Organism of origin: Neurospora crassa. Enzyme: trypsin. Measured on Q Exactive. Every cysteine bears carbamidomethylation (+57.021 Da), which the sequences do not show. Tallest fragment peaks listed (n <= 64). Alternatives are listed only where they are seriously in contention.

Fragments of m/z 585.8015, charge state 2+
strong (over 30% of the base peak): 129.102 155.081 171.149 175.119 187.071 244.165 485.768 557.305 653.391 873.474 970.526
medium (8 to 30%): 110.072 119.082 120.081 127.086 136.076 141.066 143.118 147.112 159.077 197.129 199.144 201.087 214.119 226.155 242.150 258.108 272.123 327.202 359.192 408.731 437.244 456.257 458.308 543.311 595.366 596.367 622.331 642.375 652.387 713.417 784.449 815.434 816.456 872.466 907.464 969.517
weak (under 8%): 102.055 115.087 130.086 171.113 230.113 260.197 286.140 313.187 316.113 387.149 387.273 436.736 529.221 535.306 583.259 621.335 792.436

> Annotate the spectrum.
147.112 [y1] | 244.165 [y2] | 359.192 [y3] | 543.311 [y5] | 642.375 [y6] | 713.417 [y7] | 784.449 [y8] | 187.071 [b2] | 258.108 [b3] | 387.149 [b4] | 529.221 [b6] | 129.102 [y1-H2O] | 130.086 [y1-NH3] | 226.155 [y2-H2O] | 313.187 [y6-NH3^2] | 159.077 [a2] | 230.113 [a3] | 242.150 [internal-AAV] | 272.123 [internal-AEA] | 316.113 [internal-DAE] | 102.055 [E immonium]

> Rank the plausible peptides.
ADAEAAVAIDPK (99%)

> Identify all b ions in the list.
b2, b3, b4 and b6.

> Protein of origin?
Hsc70 cochaperone (NCU10273, A7UWE4), residues 167 to 178.

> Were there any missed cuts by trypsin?
No missed cleavages.